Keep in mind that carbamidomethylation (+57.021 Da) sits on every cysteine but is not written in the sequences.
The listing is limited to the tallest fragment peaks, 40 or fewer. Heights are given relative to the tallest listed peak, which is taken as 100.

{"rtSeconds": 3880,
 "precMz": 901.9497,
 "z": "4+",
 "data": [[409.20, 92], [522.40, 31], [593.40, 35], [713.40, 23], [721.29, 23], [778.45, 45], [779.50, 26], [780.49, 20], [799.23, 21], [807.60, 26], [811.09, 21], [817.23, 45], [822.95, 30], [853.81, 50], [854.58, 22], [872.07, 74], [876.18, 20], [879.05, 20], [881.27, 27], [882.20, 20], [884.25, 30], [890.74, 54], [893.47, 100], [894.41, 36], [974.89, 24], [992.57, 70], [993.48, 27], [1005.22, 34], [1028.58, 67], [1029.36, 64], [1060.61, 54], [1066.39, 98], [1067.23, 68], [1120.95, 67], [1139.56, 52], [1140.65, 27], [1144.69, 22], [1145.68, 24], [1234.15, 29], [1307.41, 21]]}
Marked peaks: 409.20 y3, 522.40 y4, 593.40 y5, 721.29 y6, 778.45 y7, 779.50 y7 isotope, 799.23 b24+++, 807.60 y16++, 822.95 b25+++, 853.81 b16++, 893.47 y8, 894.41 y8 isotope, 992.57 y9, 993.48 y9 isotope, 1005.22 b30+++, 1028.58 b31+++, 1066.39 b32+++, 1120.95 b33+++, 1139.56 y10, 1140.65 y10 isotope, 1145.68 b23-H2O++, 1307.41 b26++ or y26-H2O++
Sequence: SKEPGIQAYVHVDPAIGNDGSGDSAFVDGQALYAR
Confidence in the match: probable
Modified residues: none; Elemental formula: C157H238N44O54; Monoisotopic mass: 3603.7230 Da; Precursor error: +12.9 ppm; Share of listed intensity explained: 61%; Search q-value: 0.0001; Measured neutral mass: 3603.770 Da

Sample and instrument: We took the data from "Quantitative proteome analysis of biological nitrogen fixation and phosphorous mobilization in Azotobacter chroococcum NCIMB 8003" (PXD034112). Sample details: organism: Azotobacter chroococcum; strain: NCIMB 8003; material: cells. The proteins had been digested by trypsin. Acquisition details: instrument Orbitrap Fusion, fragmentation CID. Fragments were measured at unit resolution, so match them within 0.5 m/z.